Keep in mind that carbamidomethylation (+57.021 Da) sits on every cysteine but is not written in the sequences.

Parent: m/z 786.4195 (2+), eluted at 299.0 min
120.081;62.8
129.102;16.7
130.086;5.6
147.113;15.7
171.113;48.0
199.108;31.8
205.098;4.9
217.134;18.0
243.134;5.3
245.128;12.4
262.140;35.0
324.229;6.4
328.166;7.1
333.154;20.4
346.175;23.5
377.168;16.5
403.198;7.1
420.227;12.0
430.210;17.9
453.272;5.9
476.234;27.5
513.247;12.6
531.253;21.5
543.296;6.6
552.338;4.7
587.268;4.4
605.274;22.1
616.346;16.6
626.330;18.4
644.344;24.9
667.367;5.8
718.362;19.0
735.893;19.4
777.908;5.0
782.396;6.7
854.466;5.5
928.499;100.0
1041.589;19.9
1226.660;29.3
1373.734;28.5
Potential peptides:
1. TPFGQLPILEVDDK 99%
Monoisotopic mass: 1570.8243 Da; Precursor mass error: +0.1 ppm; Explained intensity: 98%; Cleavages seen: 12 of 13; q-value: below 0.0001; Precursor neutral mass: 1570.824 Da; Stretches of unproven order: P7-I8
Annotated peaks:
120.081;62.8 (F immonium)
129.102;16.7 (y(1)-H2O)
130.086;5.6 (y(1)-NH3)
147.113;15.7 (y(1))
171.113;48.0 (a(2))
199.108;31.8 (b(2))
205.098;4.9 (int FG)
217.134;18.0 (int PF-CO)
243.134;5.3 (int LE)
245.128;12.4 (int PF)
262.140;35.0 (y(2))
324.229;6.4 (int LPI)
328.166;7.1 (b(3)-H2O)
333.154;20.4 (int FGQ)
346.175;23.5 (b(3))
377.168;16.5 (y(3))
403.198;7.1 (b(4))
420.227;12.0 (none)
430.210;17.9 (int PFGQ)
453.272;5.9 (int PILE)
476.234;27.5 (y(4))
513.247;12.6 (b(5)-H2O)
531.253;21.5 (b(5))
543.296;6.6 (int PFGQL)
552.338;4.7 (int PILEV)
587.268;4.4 (y(5)-H2O)
605.274;22.1 (y(5))
616.346;16.6 (a(6))
626.330;18.4 (b(6)-H2O)
644.344;24.9 (b(6))
667.367;5.8 (int PILEVD)
718.362;19.0 (y(6))
735.893;19.4 (y(13)^2)
777.908;5.0 (prec-NH3^2)
782.396;6.7 (none)
854.466;5.5 (b(8))
928.499;100.0 (y(8))
1041.589;19.9 (y(9))
1226.660;29.3 (y(11))
1373.734;28.5 (y(12))

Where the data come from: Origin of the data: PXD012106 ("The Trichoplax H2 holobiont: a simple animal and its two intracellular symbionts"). Sample organism: Trichoplax sp. H2. The digesting enzyme was trypsin. For these measurements the instrument was Q Exactive and fragmentation was done by HCD.